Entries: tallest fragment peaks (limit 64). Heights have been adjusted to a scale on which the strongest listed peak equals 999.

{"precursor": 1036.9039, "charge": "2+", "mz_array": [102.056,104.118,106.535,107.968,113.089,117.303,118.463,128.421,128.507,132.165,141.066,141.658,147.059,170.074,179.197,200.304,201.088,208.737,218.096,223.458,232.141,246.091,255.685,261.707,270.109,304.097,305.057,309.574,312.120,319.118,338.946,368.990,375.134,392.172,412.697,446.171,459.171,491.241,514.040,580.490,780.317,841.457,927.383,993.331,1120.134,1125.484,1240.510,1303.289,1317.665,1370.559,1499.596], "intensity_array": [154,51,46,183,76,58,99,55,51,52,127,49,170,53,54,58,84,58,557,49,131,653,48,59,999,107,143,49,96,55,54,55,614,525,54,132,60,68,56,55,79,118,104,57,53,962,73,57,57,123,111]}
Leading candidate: AC[Propionamide]EAEEEDPTFC[Carbamidomethyl]EVC[Carbamidomethyl]GR
Estimated confidence: 0.75
Measured neutral mass: 2071.793 Da
Identified fragments: {"E immonium": 102.06, "internal-EA": 201.09, "a2": 218.10, "y2": 232.14, "b2": 246.09, "internal-C[Propionamide]E": 304.10, "b3": 375.13, "y3": 392.17, "b4": 446.17, "internal-EAEE": 459.17, "y4": 491.24, "y6": 780.32, "y7": 927.38, "y9": 1125.48, "y10": 1240.51}

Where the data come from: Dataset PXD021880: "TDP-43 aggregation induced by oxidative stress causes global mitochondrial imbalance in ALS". The sample was prepared from Mus musculus. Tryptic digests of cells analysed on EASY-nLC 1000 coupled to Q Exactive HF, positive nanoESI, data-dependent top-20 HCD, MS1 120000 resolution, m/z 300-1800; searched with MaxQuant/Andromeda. Proteins were cut into peptides with trypsin. Measured on Q Exactive HF. Charge deconvolution was applied to those fragments whose charge was readable.